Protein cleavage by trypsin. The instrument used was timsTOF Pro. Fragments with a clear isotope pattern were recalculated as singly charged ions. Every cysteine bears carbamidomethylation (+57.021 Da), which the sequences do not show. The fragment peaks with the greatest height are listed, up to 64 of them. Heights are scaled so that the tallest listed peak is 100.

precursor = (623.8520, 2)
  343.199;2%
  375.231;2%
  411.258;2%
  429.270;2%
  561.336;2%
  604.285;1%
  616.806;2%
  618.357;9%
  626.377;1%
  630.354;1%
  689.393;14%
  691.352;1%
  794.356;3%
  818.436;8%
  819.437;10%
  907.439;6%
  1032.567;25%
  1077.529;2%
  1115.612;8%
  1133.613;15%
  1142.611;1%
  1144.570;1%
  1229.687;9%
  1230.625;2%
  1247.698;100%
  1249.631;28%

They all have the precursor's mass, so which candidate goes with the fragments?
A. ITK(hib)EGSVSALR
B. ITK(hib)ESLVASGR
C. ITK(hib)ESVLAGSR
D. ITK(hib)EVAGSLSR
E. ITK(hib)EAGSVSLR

E fits best. The number of matched b and y ions is 5 for A, 5 for B, 5 for C, 6 for D and 8 for E.

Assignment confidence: 90%
Fragment matches:
mz,ion
375.23,y3
411.26,b3-H2O
429.27,b3
561.34,y5
618.36,y6
689.39,y7
818.44,y8
1032.57,y9
1115.61,y10-H2O
1133.61,y10